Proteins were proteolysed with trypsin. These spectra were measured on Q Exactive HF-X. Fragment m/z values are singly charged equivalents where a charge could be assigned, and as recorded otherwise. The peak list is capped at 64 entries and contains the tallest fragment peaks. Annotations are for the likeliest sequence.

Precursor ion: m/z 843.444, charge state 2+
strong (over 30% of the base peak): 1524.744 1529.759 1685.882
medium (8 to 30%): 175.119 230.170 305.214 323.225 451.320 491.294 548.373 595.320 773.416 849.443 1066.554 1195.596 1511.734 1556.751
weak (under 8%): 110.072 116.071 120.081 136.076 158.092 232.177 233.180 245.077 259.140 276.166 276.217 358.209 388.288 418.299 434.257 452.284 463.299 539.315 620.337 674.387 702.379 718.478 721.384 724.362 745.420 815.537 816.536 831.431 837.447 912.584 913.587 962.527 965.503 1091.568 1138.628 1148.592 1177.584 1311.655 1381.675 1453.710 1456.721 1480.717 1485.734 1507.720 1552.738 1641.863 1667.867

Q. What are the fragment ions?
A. 175.119 [y1 +R] | 276.166 [y2 +T] | 595.320 [y5 +GYV] | 724.362 [y6 +E] | 837.447 [y7 +I] | 965.503 [y8 +Q] | 1066.554 [y9 +T] | 1195.596 [y10 +E] | 491.294 [b1 +[TMTpro]-W] | 620.337 [b2 +E] | 721.384 [b3 +T] | 849.443 [b4 +Q] | 962.527 [b5 +I] | 1091.568 [b6 +E] | 1148.592 [b7 +G] | 1311.655 [b8 +Y] | 158.092 [y1-NH3] | 259.140 [y2-NH3] | 358.209 [y3-NH3] | 1177.584 [y10-H2O] | 831.431 [b4-H2O] | 463.299 [a1] | 1685.882 [parent] | 136.076 [Y immonium] | 305.214 [tag ion]

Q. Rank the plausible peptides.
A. [TMTpro]-WETQIEGYVTR
Confidence: high
Runners-up: -

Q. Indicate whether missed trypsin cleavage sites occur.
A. Missed sites: 0.